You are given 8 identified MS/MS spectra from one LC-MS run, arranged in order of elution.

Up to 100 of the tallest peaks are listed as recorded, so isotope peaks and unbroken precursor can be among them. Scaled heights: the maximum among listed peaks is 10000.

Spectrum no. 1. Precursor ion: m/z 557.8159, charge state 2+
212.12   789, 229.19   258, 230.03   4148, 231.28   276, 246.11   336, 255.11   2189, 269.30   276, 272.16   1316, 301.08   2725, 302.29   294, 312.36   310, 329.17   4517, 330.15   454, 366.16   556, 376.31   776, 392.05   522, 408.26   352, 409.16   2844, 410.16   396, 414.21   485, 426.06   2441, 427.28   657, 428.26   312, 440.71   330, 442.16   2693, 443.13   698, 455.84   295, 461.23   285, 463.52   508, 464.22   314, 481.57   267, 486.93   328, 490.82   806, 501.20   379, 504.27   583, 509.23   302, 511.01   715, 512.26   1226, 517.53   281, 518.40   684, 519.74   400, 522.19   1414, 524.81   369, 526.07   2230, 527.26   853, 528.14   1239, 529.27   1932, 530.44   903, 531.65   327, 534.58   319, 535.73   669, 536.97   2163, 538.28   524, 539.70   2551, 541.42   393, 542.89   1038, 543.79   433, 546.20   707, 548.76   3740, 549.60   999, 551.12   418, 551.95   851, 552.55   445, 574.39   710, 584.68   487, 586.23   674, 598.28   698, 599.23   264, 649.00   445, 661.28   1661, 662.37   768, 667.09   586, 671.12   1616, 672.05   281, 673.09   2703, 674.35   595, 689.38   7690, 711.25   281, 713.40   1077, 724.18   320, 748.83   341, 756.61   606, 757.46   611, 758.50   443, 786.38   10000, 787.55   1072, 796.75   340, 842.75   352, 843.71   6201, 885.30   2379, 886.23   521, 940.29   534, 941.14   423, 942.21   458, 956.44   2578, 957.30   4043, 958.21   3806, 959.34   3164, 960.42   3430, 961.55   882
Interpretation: (tmt)-VISC(cam)PGPR
Confidence in the match: 0.85
Other contenders: (tmt)-VLSC(cam)PGPR (0.15)
The I/L forms fit the peaks equally well.
Ion assignments, assuming the first: y7 = 786.38 | b4 = 689.38 | y3 or b1 = 329.17 | precursor-H2O++ = 548.76 | y4-NH3 = 409.16 | a1 = 301.08 | b2 = 442.16 | y4 = 426.06 | y2-NH3 = 255.11 | b3 = 529.27 | y2 = 272.16 | y7 M+1 = 787.55 | b3 M+1 = 530.44 | b2 M+1 = 443.13 | y5 = 586.23 | a2 = 414.21 | y4-NH3 M+1 = 410.16 | a3 = 501.20

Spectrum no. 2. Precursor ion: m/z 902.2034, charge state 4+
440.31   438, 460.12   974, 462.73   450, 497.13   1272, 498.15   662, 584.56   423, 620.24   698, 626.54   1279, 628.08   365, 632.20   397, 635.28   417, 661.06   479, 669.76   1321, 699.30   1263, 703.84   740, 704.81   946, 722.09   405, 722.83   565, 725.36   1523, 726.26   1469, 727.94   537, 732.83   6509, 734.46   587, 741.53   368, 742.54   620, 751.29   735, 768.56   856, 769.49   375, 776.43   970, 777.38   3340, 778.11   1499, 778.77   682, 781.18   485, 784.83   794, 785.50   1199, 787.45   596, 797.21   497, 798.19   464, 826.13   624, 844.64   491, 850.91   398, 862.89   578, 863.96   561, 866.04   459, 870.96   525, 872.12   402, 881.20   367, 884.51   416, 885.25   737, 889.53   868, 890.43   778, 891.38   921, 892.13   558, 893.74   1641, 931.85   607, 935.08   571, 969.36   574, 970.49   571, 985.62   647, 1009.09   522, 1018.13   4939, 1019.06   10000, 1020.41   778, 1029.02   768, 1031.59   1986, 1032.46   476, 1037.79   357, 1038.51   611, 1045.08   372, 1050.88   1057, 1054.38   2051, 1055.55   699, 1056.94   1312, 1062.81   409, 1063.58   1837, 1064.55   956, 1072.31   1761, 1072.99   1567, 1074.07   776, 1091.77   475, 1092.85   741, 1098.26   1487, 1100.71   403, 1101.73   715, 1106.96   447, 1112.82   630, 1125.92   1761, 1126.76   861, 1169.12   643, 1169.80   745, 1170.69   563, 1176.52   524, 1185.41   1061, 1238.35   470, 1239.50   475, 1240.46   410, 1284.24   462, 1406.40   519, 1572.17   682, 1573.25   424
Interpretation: (tmt)-ETPPAPTSGTTSGSAPASGATSGPAPTSGVGSGVGPAPR
Confidence in the match: 0.90
Other contenders: none
Ion assignments: y17++ = 732.83 | y24++ = 1018.13 | b22++ = 1072.31 | y27++ = 1125.92 | b5 = 725.36 | y5 = 497.13 | b2 = 460.12 | y28++ = 1169.12 | y9 = 797.21 | y4 = 440.31

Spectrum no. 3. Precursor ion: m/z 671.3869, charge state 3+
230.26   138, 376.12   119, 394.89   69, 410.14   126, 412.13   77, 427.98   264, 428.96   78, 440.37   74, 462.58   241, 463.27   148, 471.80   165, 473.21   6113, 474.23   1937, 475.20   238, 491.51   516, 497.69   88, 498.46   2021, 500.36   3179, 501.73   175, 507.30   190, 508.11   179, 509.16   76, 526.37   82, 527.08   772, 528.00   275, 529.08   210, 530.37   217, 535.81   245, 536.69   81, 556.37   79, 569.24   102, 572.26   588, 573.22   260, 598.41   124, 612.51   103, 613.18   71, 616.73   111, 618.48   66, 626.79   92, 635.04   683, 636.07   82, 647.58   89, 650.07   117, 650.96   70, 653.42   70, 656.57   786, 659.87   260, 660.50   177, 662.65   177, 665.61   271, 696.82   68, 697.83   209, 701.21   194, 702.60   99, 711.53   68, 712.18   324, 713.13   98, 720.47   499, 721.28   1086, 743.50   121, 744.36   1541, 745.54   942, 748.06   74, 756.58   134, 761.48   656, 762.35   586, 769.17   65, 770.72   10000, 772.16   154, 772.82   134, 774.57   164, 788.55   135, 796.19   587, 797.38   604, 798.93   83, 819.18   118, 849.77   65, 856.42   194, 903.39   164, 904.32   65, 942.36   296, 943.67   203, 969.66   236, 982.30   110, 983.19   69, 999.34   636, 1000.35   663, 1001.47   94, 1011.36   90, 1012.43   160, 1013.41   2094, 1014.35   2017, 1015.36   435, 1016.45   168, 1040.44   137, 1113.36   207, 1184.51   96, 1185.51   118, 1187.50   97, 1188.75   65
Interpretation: (tmt)-SLVSQPTAPNSEVPK(tmt)
Confidence in the match: 0.99
Other contenders: none
Ion assignments: b13++ = 770.72 | y2 = 473.21 | y7++ = 500.36 | b8 = 1013.41 | b8-H2O++ = 498.46 | y2 M+1 = 474.23 | b5 = 744.36 | b12++ = 721.28 | b5 M+1 = 745.54 | y7 = 999.34 | y3 = 572.26 | b7 = 942.36 | y3 M+1 = 573.22 | y8++ = 535.81

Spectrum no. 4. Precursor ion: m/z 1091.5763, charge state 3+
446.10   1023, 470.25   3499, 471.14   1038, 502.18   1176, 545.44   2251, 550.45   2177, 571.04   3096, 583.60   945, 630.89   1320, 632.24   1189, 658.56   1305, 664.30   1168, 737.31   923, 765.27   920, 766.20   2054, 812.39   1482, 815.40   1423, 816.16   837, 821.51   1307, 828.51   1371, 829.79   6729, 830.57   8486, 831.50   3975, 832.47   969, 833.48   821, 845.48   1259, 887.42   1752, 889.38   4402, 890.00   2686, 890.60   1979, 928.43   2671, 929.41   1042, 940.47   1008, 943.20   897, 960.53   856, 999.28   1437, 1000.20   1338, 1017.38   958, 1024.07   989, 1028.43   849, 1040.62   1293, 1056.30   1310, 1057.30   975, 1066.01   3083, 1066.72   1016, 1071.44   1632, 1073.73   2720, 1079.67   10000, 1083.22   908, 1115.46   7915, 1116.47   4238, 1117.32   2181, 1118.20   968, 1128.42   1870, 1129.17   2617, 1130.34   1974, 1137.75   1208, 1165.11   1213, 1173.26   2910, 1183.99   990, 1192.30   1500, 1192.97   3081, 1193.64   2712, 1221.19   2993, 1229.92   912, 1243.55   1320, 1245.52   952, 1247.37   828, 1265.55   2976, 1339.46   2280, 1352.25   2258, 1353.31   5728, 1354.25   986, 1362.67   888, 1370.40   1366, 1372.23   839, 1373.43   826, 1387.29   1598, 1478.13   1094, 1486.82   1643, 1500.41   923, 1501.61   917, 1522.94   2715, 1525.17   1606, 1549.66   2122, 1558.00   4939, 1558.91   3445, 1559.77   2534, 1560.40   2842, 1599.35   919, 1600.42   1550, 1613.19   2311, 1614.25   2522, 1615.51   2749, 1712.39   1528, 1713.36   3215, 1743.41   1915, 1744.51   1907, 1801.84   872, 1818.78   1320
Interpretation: (tmt)-ASNELALAELEEDEGK(tmt)PEGPANSSK(tmt)
Confidence in the match: 0.99
Other contenders: none
Ion assignments: b16++ = 1079.67 | y9 = 1115.46 | y12++ = 829.79 | b22-H2O++ = 1353.31 | y7 = 889.38 | y9 M+1 = 1116.47 | b18++ = 1192.97 | y20++ = 1265.55 | y18++ = 1173.26 | b7 = 928.43 | y3 = 550.45 | y13++ = 887.42 | y24++ = 1486.82 | b6 = 815.40 | y17++ = 1137.75 | b3 = 502.18 | y4 = 664.30 | b7 M+1 = 929.41 | y19++ = 1229.92

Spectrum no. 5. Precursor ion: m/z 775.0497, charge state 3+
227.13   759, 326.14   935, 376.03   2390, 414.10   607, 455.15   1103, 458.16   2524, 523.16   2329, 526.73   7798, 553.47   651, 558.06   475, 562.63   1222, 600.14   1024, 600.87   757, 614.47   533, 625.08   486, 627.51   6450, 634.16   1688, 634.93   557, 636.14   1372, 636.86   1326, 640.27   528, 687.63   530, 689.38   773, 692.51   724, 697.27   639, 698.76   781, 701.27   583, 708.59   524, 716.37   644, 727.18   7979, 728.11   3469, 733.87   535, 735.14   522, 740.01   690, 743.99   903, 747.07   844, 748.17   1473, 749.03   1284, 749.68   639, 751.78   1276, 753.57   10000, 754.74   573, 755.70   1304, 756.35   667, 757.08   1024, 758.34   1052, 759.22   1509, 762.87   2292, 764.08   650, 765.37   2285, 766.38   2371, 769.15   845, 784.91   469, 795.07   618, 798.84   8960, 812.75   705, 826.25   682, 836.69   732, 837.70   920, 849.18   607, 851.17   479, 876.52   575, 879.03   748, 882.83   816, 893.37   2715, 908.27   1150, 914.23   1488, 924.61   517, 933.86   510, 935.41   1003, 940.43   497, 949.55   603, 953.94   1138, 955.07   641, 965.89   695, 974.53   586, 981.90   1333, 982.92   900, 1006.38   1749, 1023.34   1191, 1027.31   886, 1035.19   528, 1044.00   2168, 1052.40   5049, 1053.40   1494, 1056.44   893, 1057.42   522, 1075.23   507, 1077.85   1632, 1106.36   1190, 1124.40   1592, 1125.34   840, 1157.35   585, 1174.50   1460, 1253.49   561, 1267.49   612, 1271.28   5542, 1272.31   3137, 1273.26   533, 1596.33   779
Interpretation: (tmt)-TEGLDYDTFPEVPATPGER
Confidence in the match: 0.90
Other contenders: none
Ion assignments: b12++ = 798.84 | y7 = 727.18 | y10++ = 526.73 | b9-H2O++ = 627.51 | y10 = 1052.40 | y7 M+1 = 728.11 | y4 = 458.16 | b8 = 1124.40 | y10 M+1 = 1053.40 | b9++ = 636.14 | b16++ = 981.90 | b8++ = 562.63 | b7 = 1023.34 | b8-H2O = 1106.36 | b6 = 908.27 | y11++ = 600.14 | precursor-H2O+++ = 769.15 | b8 M+1 = 1125.34 | b14++ = 882.83 | y8 = 826.25 | b9-H2O = 1253.49

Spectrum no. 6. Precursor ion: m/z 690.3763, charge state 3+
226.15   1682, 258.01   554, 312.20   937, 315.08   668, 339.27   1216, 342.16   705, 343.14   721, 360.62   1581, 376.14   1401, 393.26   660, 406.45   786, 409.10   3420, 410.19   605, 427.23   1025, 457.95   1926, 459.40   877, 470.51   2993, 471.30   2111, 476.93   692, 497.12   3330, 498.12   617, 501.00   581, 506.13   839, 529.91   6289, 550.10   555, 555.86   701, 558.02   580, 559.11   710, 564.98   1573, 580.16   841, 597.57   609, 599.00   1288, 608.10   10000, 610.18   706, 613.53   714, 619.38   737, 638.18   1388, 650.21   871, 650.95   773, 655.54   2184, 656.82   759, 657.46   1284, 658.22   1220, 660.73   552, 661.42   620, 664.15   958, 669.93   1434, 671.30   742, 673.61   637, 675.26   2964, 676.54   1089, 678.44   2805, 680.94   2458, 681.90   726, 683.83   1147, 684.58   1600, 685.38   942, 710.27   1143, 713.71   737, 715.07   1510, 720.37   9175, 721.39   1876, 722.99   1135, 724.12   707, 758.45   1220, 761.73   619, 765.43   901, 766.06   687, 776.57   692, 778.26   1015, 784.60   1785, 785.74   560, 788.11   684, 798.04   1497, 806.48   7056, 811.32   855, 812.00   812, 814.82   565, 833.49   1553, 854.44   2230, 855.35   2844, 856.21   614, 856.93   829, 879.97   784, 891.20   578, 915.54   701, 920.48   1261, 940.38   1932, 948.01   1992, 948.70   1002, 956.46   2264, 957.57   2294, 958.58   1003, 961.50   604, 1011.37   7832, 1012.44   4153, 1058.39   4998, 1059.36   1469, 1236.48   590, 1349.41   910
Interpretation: (tmt)-GPIWQEAPQLPVDPHR
Confidence in the match: 0.99
Other contenders: none
Ion assignments: y6 = 720.37 | b7 = 1011.37 | y9++ = 529.91 | y9 = 1058.39 | b7 M+1 = 1012.44 | y3 = 409.10 | b3 = 497.12 | b10++ = 675.26 | b15++ = 948.01 | b6 = 940.38 | y6 M+1 = 721.39 | y6++ = 360.62 | y9 M+1 = 1059.36 | y5++ or y2 = 312.20 | b5 = 811.32 | y4-H2O or b7++ = 506.13 | b3 M+1 = 498.12 | y3 M+1 = 410.19 | y8 = 961.50 | b9 = 1236.48

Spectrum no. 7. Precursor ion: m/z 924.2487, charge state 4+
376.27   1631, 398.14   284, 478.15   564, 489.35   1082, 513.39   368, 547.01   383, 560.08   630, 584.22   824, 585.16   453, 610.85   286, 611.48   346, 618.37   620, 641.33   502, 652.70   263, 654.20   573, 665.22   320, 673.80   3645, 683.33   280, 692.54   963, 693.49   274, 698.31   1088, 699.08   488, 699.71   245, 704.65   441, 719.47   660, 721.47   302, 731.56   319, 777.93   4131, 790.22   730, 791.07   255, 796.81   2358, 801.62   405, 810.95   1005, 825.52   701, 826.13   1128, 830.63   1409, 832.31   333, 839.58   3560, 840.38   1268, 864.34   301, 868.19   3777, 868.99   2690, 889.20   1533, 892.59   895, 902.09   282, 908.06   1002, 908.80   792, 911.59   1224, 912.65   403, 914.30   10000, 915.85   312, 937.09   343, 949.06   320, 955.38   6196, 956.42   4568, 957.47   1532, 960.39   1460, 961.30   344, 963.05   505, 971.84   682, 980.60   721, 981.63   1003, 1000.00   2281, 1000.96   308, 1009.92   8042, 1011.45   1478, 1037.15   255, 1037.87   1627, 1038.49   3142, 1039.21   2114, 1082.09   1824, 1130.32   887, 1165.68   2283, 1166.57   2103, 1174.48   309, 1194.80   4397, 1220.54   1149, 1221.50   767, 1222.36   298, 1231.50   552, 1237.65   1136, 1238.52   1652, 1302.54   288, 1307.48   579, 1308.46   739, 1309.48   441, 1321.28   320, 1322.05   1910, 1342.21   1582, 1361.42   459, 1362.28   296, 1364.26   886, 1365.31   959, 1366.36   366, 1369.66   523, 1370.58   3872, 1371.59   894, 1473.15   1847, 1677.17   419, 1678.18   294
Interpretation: (tmt)-VALAGGPC(cam)PPASGPASGPVSGPPVERPPLATDEK(tmt)
Confidence in the match: 0.98
Other contenders: none
Ion assignments: y26+++ = 914.30 | y17++ = 1009.92 | b8 = 955.38 | b8 M+1 = 956.42 | y26++ = 1370.58 | y14++ = 868.19 | y17+++ = 673.80 | y18++ = 1038.49 | y22+++ = 796.81 | y21++ = 1165.68 | b21-H2O++ or y28+++ = 1000.00 | y25++ = 1322.05 | y1 = 376.27 | y15++ = 911.59 | b11 or b25++ = 1220.54 | y23++ or y9-H2O = 1237.65 | b6 = 698.31 | y18+++ = 692.54 | b4 = 584.22 | b20++ = 980.60 | b5 = 641.33 | b3 = 513.39 | b19++ = 937.09 | y4 = 721.47

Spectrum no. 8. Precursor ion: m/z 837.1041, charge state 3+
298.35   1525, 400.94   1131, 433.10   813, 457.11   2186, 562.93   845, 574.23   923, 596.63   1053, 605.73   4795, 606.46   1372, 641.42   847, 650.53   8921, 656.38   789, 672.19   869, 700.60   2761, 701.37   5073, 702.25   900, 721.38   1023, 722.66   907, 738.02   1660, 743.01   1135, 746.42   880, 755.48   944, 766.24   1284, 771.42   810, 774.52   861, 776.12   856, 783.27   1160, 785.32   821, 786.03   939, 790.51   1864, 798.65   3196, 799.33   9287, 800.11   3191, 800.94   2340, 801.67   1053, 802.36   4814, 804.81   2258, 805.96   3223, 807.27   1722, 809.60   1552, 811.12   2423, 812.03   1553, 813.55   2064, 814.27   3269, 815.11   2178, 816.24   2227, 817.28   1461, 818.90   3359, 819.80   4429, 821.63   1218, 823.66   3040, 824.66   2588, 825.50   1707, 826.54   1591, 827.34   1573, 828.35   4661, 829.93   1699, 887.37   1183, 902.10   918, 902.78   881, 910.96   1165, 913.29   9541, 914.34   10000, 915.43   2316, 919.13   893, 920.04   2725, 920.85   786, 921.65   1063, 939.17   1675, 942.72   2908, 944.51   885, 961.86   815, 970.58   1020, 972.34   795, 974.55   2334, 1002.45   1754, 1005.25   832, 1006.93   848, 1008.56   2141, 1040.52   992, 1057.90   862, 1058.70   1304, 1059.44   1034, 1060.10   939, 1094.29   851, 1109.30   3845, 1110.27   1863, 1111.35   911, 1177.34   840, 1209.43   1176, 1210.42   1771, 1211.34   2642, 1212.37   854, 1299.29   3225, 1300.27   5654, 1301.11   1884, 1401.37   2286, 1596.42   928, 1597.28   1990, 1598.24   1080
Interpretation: (tmt)-NAAGEAGLPVTPGSGPWGSAASLGR
Confidence in the match: 0.90
Other contenders: none
Ion assignments: b8 = 913.29 | y17++ = 799.33 | y14++ = 650.53 | b11++ = 605.73 | b10 = 1109.30 | y14 = 1299.29 | y15++ = 700.60 | b10 M+1 = 1110.27 | b11 = 1210.42 | b6 = 743.01 | y17 = 1596.42 | y6 = 574.23 | y20++ = 919.13 | b5 = 672.19

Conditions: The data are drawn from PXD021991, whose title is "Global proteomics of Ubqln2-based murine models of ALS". Species listed for the study: Homo sapiens and Mus musculus. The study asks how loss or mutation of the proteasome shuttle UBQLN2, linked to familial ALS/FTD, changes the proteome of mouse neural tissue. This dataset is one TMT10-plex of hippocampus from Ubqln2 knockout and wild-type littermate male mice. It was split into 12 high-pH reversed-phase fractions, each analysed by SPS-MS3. Proteins were proteolysed with trypsin. Note that fragmentation was by CID. Expect fragment mass errors of up to 0.5 m/z.